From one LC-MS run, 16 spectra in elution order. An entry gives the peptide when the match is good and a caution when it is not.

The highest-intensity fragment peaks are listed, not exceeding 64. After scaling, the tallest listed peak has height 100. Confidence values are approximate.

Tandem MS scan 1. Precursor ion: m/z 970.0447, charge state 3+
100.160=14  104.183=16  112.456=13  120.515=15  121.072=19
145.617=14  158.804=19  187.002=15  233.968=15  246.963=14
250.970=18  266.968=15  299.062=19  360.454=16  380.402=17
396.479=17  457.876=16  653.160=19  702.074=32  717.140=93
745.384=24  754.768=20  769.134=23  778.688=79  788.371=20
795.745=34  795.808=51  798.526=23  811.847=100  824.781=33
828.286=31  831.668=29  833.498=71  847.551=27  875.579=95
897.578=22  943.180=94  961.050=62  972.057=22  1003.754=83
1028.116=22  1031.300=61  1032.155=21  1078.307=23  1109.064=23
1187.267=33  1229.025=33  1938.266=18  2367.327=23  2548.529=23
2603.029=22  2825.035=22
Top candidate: none found

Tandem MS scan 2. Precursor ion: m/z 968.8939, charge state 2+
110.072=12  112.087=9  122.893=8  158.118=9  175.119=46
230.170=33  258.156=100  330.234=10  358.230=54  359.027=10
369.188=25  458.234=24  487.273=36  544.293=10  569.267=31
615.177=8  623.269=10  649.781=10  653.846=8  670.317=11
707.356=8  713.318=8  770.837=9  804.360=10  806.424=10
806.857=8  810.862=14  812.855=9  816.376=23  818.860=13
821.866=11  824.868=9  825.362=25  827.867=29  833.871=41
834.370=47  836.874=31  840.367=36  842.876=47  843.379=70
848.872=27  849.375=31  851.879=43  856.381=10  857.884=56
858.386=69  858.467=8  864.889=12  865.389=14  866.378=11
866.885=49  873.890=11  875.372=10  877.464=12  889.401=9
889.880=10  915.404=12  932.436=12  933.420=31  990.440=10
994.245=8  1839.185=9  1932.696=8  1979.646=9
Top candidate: unidentified

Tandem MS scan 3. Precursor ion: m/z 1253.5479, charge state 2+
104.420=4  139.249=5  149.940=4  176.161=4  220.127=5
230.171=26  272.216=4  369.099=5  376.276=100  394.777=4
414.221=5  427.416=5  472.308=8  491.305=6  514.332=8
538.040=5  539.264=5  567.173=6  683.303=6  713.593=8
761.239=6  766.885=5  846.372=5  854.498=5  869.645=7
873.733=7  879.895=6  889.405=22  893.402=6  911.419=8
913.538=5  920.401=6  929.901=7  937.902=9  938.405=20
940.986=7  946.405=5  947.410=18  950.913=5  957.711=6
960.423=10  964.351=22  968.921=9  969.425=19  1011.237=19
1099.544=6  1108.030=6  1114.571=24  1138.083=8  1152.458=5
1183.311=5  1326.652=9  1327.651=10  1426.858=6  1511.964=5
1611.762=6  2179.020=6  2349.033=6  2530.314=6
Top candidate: no reliable match

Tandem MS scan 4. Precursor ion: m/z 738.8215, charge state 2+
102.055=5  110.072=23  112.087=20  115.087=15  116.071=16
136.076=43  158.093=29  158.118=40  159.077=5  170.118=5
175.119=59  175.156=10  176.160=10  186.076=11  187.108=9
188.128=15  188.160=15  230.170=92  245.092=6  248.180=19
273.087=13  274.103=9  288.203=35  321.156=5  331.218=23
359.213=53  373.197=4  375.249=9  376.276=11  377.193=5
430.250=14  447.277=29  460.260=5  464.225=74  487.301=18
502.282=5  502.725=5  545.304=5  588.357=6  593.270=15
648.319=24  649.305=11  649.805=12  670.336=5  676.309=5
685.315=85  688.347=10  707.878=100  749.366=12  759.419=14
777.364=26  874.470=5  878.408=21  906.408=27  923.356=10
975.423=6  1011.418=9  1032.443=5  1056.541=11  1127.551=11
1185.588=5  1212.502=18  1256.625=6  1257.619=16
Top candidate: not identified

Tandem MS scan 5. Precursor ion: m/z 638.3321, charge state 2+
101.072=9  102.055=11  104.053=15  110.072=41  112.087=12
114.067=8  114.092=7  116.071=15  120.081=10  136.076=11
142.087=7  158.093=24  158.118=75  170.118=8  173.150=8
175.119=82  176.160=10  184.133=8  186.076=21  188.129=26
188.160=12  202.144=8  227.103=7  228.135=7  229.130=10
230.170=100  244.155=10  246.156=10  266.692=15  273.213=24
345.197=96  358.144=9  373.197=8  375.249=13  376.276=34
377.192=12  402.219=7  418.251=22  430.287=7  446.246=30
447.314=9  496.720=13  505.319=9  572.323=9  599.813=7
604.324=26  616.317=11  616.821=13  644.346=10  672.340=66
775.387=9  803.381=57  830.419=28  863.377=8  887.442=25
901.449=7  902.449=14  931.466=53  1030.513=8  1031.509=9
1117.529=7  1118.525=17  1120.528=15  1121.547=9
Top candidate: [+229.1629]-DTPEMVQAR
Posterior probability: 0.99
Matched intensity: 56%
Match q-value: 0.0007
Matched peaks: 230.170 is intact tag | 345.197 is b1 | 175.119 is y1 | 672.340 is b4 | 803.381 is b5 | 931.466 is y8 | 446.246 is b2 | 830.419 is y7 | 604.324 is y5 | 158.093 is y1-NH3 | 418.251 is a2 | 104.053 is Imm-M | 902.449 is b6 | 112.087 is Imm-R-NH3 | 102.055 is Imm-E | 644.346 is a4 | 246.156 is y2 | 229.130 is y2-NH3 | 775.387 is a5 | 1031.509 is b7 isotope | 358.144 is int PEM | 101.072 is Imm-Q | 1030.513 is b7 | 227.103 is int PE | 228.135 is int VQ

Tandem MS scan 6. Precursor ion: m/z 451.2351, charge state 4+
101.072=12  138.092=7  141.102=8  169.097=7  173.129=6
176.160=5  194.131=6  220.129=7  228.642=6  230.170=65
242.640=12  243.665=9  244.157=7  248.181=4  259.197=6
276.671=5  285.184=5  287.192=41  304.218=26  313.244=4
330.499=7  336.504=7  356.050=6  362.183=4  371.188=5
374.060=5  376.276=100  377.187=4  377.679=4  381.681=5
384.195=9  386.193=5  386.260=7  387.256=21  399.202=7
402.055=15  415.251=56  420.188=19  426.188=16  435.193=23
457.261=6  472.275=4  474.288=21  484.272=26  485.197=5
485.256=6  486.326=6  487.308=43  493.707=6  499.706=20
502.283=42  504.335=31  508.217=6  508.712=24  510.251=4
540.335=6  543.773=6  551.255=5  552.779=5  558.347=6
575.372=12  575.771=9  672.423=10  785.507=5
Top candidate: unidentified

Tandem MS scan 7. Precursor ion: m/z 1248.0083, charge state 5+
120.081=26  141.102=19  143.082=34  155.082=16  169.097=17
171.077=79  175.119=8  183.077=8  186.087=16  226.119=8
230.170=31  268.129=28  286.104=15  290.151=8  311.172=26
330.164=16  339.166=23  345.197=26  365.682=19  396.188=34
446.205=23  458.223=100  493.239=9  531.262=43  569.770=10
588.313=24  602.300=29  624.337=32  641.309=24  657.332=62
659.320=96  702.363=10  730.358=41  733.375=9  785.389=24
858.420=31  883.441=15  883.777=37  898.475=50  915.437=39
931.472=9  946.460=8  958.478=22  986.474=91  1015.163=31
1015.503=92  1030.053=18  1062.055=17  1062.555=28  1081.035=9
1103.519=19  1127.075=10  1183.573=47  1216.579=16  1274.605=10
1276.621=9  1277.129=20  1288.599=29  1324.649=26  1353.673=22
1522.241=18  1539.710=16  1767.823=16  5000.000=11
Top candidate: unassigned

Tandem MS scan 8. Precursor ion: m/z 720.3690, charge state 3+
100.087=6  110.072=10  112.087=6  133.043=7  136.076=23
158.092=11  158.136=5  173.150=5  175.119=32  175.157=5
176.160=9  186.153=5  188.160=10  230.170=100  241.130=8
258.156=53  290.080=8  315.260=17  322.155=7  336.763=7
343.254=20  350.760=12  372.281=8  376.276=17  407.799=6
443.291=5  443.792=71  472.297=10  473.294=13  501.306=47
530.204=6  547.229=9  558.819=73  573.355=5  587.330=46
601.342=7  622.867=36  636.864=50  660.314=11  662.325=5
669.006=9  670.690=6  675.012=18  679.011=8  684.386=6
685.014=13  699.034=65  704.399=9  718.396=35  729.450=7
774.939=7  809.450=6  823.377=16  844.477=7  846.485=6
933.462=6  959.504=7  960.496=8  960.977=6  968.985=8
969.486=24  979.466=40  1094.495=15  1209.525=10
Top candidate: [+229.1629]-LK[+229.1629]ADDDGVYLC[+57.0215]EM[+15.9949]R
Posterior probability: 0.99
Matched intensity: 69%
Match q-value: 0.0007
Matched peaks: 230.170 is intact tag | 558.819 is b6^2 | 443.792 is b4^2 | 699.034 is prec-CH4SO^3 | 258.156 is y2-CH4SO | 636.864 is b8^2 | 501.306 is b5^2 | 587.330 is b7^2 | 979.466 is y8-CH4SO | 718.396 is b9^2 | 175.119 is y1 | 136.076 is Imm-Y | 343.254 is b1 | 315.260 is a1 | 823.377 is y6-CH4SO | 1094.495 is y9-CH4SO | 350.760 is b2^2 | 158.092 is y1-NH3 | 660.314 is y5-CH4SO | 1209.525 is y10-CH4SO | 547.229 is y4-CH4SO | 774.939 is b10^2 | 322.155 is y2 | 133.043 is Imm-C(cam) | 112.087 is Imm-R-NH3

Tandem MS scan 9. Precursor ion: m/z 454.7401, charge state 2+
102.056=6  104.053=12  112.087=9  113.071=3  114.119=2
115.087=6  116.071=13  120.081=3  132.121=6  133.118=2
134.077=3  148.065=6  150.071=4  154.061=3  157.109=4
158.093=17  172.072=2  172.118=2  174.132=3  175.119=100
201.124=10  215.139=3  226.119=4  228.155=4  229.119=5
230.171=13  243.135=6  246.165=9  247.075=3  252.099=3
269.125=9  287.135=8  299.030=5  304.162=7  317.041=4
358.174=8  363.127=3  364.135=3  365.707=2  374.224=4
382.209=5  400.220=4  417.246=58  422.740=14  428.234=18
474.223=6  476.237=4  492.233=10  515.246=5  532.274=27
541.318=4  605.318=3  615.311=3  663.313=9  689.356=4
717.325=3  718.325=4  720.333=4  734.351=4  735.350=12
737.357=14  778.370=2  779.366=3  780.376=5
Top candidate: none found

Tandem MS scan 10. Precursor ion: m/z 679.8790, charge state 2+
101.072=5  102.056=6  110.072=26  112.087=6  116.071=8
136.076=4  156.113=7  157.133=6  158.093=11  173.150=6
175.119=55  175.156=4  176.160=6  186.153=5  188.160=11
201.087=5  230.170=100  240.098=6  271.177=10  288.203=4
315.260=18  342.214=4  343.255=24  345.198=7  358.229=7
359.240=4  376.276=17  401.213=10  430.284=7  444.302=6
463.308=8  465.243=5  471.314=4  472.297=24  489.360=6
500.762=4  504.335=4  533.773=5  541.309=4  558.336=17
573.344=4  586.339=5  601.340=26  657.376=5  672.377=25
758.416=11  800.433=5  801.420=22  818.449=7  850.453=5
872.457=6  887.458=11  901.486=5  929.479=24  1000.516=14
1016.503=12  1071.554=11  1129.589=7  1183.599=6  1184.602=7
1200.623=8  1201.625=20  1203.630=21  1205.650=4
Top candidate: [+229.1629]-LEEAEQAALR
Posterior probability: 0.99
Matched intensity: 63%
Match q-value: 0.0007
Matched peaks: 230.170 is intact tag | 175.119 is y1 | 601.340 is b3 | 672.377 is b4 | 343.255 is b1 | 929.479 is b6 | 472.297 is b2 | 801.420 is b5 | 315.260 is a1 | 558.336 is y5 | 1000.516 is b7 | 1016.503 is y9 | 887.458 is y8 | 158.093 is y1-NH3 | 1071.554 is b8 | 758.416 is y7 | 271.177 is y2-NH3 | 102.056 is Imm-E | 112.087 is Imm-R-NH3 | 444.302 is a2 | 101.072 is Imm-Q | 201.087 is int EA | 901.486 is a6 | 288.203 is y2 | 573.344 is a3 | 342.214 is y3-NH3 | 541.309 is y5-NH3 | 359.240 is y3

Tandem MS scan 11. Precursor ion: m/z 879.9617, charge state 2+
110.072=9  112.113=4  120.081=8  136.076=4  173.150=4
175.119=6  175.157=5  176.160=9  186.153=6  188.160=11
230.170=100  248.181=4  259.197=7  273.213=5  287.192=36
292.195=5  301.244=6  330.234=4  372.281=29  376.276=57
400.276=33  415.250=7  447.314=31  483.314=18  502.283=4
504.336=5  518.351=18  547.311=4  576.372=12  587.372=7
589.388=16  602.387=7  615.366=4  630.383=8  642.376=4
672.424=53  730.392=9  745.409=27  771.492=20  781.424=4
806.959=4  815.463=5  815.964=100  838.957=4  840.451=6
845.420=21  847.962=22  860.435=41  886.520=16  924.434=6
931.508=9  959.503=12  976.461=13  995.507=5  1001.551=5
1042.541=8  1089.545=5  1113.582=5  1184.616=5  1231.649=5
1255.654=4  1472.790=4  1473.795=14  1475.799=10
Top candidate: [+229.1629]-GLM[+15.9949]FDDVM[+15.9949]AAAK[+229.1629]
Posterior probability: 0.80
Also possible: anything else (confidence 0.20)
Matched peaks: 230.170 is intact tag | 376.276 is y1 | 672.424 is y5-CH4SO | 860.435 is b6-CH4SO | 287.192 is b1 | 400.276 is b2 | 447.314 is y2 | 372.281 is a2 | 745.409 is b5-CH4SO | 847.962 is prec-CH4SO^2 | 771.492 is y6-CH4SO | 518.351 is y3 | 483.314 is b3-CH4SO | 589.388 is y4 | 886.520 is y7-CH4SO | 959.503 is b7-CH4SO | 630.383 is b4-CH4SO | 120.081 is Imm-F | 259.197 is a1 | 924.434 is b6 | 1001.551 is y8-CH4SO | 547.311 is b3

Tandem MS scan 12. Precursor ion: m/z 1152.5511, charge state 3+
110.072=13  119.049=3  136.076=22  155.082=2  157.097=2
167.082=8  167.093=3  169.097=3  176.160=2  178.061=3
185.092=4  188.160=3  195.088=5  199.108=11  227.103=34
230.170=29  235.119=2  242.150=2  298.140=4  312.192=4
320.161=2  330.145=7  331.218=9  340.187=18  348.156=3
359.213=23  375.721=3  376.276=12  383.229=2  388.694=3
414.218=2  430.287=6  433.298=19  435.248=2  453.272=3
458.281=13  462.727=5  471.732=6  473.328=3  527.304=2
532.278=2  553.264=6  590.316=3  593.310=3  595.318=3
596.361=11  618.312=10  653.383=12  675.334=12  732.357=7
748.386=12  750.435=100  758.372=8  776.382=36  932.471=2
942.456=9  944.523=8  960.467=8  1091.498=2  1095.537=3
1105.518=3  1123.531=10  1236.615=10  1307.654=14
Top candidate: [+229.1629]-EVC[+57.0215]GTPSYLAPEIIQC[+57.0215]SM[+15.9949]DDGHPGYGK[+229.1629]
Posterior probability: 0.99
Matched intensity: 90%
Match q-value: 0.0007
Matched peaks: 750.435 is y5 | 776.382 is b5 | 227.103 is int PE | 230.170 is intact tag | 359.213 is b1 | 136.076 is Imm-Y | 433.298 is y2 | 340.187 is int PEI | 1307.654 is b10 | 110.072 is Imm-H | 458.281 is b2 | 376.276 is y1 | 748.386 is a5 | 653.383 is y4 | 675.334 is b4 | 596.361 is y3 | 199.108 is int TP | 1236.615 is b9 | 618.312 is b3 | 1123.531 is b8 | 331.218 is a1 | 942.456 is b7-H2O | 758.372 is b5-H2O | 960.467 is b7 | 944.523 is y7 | 167.082 is int PS-H2O | 330.145 is int PSY-H2O | 430.287 is a2 | 195.088 is int GH | 185.092 is int PS | 298.140 is int APE | 348.156 is int PSY | 1095.537 is a8 | 1105.518 is b8-H2O | 375.721 is y5^2 | 453.272 is int PEII | 167.093 is int GH-CO | 590.316 is a3 | 169.097 is int AP | 157.097 is int PS-CO | 155.082 is int PG | 242.150 is int IQ | 532.278 is int PSYLA | 235.119 is int HP | 932.471 is a7

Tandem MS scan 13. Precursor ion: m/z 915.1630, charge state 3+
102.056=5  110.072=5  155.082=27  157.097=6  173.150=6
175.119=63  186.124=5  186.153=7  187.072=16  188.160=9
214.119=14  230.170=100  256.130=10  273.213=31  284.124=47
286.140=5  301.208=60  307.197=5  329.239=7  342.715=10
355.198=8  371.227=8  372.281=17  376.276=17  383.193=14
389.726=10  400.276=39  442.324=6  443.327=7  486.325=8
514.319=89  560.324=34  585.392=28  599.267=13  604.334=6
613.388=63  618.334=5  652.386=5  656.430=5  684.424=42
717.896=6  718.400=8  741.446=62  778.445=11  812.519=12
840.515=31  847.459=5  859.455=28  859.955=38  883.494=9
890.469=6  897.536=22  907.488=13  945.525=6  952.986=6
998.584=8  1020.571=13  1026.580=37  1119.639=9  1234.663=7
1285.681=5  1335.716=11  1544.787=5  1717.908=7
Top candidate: [+229.1629]-AVNVAGVGEPGEVTDVIEMK[+229.1629]DR
Posterior probability: 0.99
Matched intensity: 88%
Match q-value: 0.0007
Matched peaks: 230.170 is intact tag | 514.319 is b3 | 613.388 is b4 | 175.119 is y1 | 741.446 is b6 | 301.208 is b1 | 284.124 is int GEP | 684.424 is b5 | 400.276 is b2 | 859.955 is y13^2 isotope | 1026.580 is b9 | 560.324 is y7^2 | 840.515 is b7 | 273.213 is a1 | 859.455 is y13^2 | 585.392 is a4 | 155.082 is int PG | 897.536 is b8 | 372.281 is a2 | 187.072 is int GE | 383.193 is int VGEP | 214.119 is int VN | 1020.571 is y6 | 599.267 is int PGEVTD | 907.488 is y5 | 812.519 is a7 | 1335.716 is y9 | 778.445 is y4 | 389.726 is y4^2 | 1119.639 is y7 | 998.584 is a9 | 718.400 is y10^2 isotope | 486.325 is a3 | 1234.663 is y8 | 1717.908 is y13 | 717.896 is y10^2 | 890.469 is y5-NH3 | 157.097 is int GV | 604.334 is int MK[+229.1629]D | 286.140 is int VGE | 102.056 is Imm-E | 186.124 is int VN-CO | 656.430 is a5

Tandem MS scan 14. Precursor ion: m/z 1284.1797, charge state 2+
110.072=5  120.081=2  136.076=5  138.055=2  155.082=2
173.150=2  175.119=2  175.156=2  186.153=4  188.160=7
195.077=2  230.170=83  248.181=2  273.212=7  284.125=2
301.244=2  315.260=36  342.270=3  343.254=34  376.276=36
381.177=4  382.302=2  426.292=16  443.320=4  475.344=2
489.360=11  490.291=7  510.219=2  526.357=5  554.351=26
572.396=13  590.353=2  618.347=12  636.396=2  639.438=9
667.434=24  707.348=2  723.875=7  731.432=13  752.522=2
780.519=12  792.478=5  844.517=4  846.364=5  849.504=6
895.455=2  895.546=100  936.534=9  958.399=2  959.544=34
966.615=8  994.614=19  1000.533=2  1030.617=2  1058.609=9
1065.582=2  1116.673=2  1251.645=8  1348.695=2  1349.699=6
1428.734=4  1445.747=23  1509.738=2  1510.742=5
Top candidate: [+229.1629]-IM[+15.9949]QLLDVPPGEESGGYM[+15.9949]IK[+229.1629]
Posterior probability: 0.99
Matched intensity: 84%
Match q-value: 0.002
Matched peaks: 895.546 is b6-CH4SO | 230.170 is intact tag | 376.276 is y1 | 315.260 is a1 | 343.254 is b1 | 959.544 is b6 | 554.351 is b3-CH4SO | 667.434 is b4-CH4SO | 1445.747 is y12-CH4SO | 994.614 is b7-CH4SO | 426.292 is b2-CH4SO | 572.396 is y3-CH4SO | 731.432 is b4 | 618.347 is b3 | 780.519 is b5-CH4SO | 489.360 is y2 | 936.534 is y7-CH4SO | 1058.609 is b7 | 1251.645 is y10-CH4SO | 490.291 is b2 | 849.504 is y6-CH4SO | 792.478 is y5-CH4SO | 136.076 is Imm-Y | 844.517 is b5 | 381.177 is int PPGE | 590.353 is a3 | 1348.695 is y11-CH4SO | 1065.582 is y8-CH4SO | 510.219 is int PPGEE | 284.125 is int PGE | 1509.738 is y12 | 1030.617 is a7 | 636.396 is y3 | 1000.533 is y7

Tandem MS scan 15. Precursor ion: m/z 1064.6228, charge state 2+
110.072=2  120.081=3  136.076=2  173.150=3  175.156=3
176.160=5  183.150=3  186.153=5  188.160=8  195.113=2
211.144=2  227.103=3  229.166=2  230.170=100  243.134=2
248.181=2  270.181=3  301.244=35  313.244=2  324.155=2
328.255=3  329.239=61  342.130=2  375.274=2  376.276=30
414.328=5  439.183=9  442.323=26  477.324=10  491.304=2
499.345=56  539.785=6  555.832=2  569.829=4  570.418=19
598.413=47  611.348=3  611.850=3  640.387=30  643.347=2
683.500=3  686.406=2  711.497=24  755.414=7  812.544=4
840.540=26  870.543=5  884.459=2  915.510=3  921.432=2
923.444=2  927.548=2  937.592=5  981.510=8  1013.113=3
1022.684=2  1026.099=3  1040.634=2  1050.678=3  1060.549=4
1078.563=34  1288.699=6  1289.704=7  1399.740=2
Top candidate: [+229.1629]-VIGVLEPLPPEDYTK[+229.1629]
Posterior probability: 0.99
Matched intensity: 88%
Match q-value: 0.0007
Matched peaks: 230.170 is intact tag | 329.239 is b1 | 499.345 is b3 | 598.413 is b4 | 301.244 is a1 | 1078.563 is y7 | 640.387 is y3 | 376.276 is y1 | 840.540 is b6 | 442.323 is b2 | 711.497 is b5 | 570.418 is a4 | 477.324 is y2 | 439.183 is int PPED | 981.510 is y6 | 1289.704 is y9 isotope | 755.414 is y4 | 539.785 is y7^2 | 1288.699 is y9 | 937.592 is b7 | 414.328 is a2 | 812.544 is a6 | 1060.549 is y7-H2O | 683.500 is a5 | 1050.678 is b8 | 183.150 is int PL-CO | 270.181 is int IGV | 227.103 is int EP | 136.076 is Imm-Y | 211.144 is int PL | 342.130 is int PED | 324.155 is int PPE | 243.134 is int LE | 195.113 is int PP | 884.459 is y5 | 1022.684 is a8 | 1399.740 is y10-H2O

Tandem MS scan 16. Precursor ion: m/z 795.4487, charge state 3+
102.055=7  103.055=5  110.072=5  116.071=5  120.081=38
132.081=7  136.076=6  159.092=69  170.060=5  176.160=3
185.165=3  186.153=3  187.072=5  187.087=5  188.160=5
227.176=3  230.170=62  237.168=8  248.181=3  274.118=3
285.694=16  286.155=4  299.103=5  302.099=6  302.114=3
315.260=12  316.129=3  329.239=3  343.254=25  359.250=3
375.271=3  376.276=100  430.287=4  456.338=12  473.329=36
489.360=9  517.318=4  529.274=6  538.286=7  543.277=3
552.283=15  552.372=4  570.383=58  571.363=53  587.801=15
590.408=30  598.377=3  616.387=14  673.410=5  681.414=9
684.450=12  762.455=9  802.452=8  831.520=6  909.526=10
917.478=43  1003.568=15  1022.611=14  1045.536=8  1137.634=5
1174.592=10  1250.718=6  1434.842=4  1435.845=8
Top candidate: [+229.1629]-VTSVGEDWAILVWEPPK[+229.1629]
Posterior probability: 0.99
Matched intensity: 56%
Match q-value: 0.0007
Matched peaks: 376.276 is y1 | 159.092 is Imm-W | 230.170 is intact tag | 570.383 is y3 | 917.478 is b7 | 473.329 is y2 | 285.694 is y3^2 | 616.387 is b4 | 1174.592 is b9 | 681.414 is y4-H2O | 802.452 is b6 | 237.168 is y2^2 | 102.055 is Imm-E | 302.099 is int GED | 673.410 is b5 | 187.072 is int GE | 517.318 is b3 | 430.287 is b2 | 552.372 is y3-H2O | 286.155 is int VW | 598.377 is b4-H2O | 302.114 is int DW | 274.118 is int DW-CO | 227.176 is int IL | 329.239 is b1 | 316.129 is int WE | 359.250 is y1-NH3

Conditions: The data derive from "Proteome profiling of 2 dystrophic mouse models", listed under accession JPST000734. Organism(s): Mus musculus. The sample: strain: C57BL/6 background; material: tibialis anterior muscle; health: mixed: healthy and Duchenne muscular dystrophy models; time: 16 weeks of age; multiplexed genotypes: wild type, mdx, mdx52 (3 mice each); fraction: IEF fraction 30. Proteins were proteolysed with trypsin. Acquired on Q Exactive with HCD.